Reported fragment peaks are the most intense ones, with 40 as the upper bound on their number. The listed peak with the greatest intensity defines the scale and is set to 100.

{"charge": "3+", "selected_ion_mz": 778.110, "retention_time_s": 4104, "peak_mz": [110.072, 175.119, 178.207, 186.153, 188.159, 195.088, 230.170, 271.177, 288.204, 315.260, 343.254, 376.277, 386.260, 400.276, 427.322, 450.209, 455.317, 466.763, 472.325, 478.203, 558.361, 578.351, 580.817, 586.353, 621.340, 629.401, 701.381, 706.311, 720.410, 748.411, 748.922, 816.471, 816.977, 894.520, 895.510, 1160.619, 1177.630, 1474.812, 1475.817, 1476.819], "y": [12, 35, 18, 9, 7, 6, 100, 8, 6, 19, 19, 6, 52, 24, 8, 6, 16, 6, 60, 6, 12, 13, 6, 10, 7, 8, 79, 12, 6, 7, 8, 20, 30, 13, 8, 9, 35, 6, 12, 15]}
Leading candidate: (+229.16)-LGWDPK(+229.16)PGEGHLDALLR (prob. 0.99)
Modified residues: a TMT 6/10/11-plex tag on the N-terminus and a TMT 6/10/11-plex tag on K6
Formula: C101[13C]8H172N26[15N]2O28
Calculated mass: 2331.3105 Da
Explained intensity: 74%
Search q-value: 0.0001
Neutral mass: 2331.308 Da
Residues the ladder does not order: P5-K6, P7-E9, H11-D13, A14-L15
Assigned peaks: y1 +R 175.119; y2 +L 288.204; y4 +AL 472.325; y8 894.520; y11 +PGE 1177.630; y13(2+) +PK(+229.16) 816.471; b1 +(+229.16)-L 343.254; b2 +G 400.276; b3 +W 586.353; b4 +D 701.381; b6(2+) +PK(+229.16) 578.351; b10(2+) 748.411; y2-17 271.177; y11-17 1160.619; a1 315.260; a3 558.361; internal GH 195.088; internal PK(+229.16)-28 427.322; internal PK(+229.16) 455.317; internal PGEGH 478.203; imm H 110.072; tag ion 230.170; y13(2+) isotope 816.977

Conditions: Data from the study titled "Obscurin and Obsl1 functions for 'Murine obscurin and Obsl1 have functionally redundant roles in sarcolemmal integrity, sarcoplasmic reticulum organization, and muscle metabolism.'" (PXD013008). Sample: Mus musculus. Conditions of this sample: run type: fraction series; material: tibialis anterior muscle. The peptides result from digestion with trypsin. Acquired on LTQ Orbitrap Elite with HCD.